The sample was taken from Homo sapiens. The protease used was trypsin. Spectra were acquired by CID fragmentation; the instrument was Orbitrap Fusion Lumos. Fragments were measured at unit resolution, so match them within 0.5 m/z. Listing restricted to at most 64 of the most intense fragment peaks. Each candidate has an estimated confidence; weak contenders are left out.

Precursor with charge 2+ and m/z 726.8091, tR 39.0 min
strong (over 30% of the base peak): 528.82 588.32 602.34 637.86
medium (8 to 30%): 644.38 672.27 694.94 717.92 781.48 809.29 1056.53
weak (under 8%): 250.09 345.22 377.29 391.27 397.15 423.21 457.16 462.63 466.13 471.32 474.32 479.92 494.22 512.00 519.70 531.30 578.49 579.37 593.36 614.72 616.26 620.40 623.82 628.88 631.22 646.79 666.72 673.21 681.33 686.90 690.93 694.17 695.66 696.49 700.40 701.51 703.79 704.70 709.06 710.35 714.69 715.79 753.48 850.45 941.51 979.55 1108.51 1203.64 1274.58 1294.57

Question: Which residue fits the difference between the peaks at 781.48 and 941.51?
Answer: The separation is 160.03, consistent with cysteine (C) with carbamidomethylation at residue mass 160.03.

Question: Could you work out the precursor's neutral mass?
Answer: That works out to 1451.604 Da: (m/z − 1.00728) × 2.

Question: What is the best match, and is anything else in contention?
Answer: [TMT6plex]-DEGLHC[Carbamidomethyl]DFAC[Carbamidomethyl], 99%

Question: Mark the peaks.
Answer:
250.09,y2
345.22,b1
391.27,b5^2
397.15,y3
471.32,b6^2
474.32,b2
494.22,y4-H2O
528.82,b7^2
531.30,b3
602.34,b8^2
637.86,b9^2
644.38,b4
672.27,y5
673.21,y5 iso1
717.92,precursor-H2O^2
753.48,a5
781.48,b5
809.29,y6
941.51,b6
979.55,y8
1056.53,b7
1108.51,y9
1203.64,b8
1274.58,b9

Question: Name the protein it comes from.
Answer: Ribonucleoside-diphosphate reductase subunit M2 B (RRM2B, Q7LG56), residues 227 to 236; it is shared, with other genes numbering 1.

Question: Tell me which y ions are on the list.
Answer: y2, y3, y5, y6, y8 and y9.